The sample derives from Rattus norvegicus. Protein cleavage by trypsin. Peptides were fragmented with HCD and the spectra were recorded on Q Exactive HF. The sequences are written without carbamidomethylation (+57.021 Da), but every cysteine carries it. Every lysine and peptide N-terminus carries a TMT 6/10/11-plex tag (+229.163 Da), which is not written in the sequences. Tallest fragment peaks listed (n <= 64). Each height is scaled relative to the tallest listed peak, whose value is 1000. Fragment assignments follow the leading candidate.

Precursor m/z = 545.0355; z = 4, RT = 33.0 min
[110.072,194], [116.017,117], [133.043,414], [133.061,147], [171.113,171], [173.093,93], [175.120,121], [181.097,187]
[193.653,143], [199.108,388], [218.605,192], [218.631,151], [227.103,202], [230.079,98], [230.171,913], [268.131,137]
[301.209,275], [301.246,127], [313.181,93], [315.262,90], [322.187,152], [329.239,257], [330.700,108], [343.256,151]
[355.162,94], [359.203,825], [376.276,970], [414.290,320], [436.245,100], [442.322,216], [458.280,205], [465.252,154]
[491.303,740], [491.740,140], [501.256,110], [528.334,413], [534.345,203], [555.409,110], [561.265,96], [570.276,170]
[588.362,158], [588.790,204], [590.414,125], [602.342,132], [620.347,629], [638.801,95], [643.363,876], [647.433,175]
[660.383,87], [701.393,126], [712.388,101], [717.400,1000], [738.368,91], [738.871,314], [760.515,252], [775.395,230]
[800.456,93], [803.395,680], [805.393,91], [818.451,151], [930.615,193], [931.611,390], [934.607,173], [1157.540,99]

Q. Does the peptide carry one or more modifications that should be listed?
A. No modification to report.

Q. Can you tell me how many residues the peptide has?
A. Peptide length = 16 residues.

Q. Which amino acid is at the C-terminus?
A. That is lysine (K).

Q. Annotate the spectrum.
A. 376.276 = y1 | 491.303 = y2 | 620.347 = y3 | 717.400 = y4 | 359.203 = y4++ | 818.451 = y5 | 301.209 = b1 | 414.290 = b2 | 528.334 = b3 | 643.363 = b4 | 803.395 = b5 | 602.342 = y3-H2O | 436.245 = y6-H2O++ | 1157.540 = b9-H2O | 775.395 = a5 | 171.113 = int(PT-CO) | 173.093 = int(AT) | 181.097 = int(PT-H2O) | 199.108 = int(PT) | 227.103 = int(PE) | 230.079 = int(ND) | 133.043 = imm C(cam) | 230.171 = whole tag

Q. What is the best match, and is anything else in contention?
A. AINDCPTSSLATPEDK (confidence 99%)

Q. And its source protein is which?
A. Prolactin (Prl, P01237), residues 81 to 96 (other genes whose proteins hold it: 1).

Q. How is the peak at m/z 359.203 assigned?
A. The peak at m/z 359.203 belongs to y4++, i.e. the last 4 residues (PEDK), charge 2+.

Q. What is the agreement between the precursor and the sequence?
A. Error in ppm: +1.9 (calculated m/z 545.0345).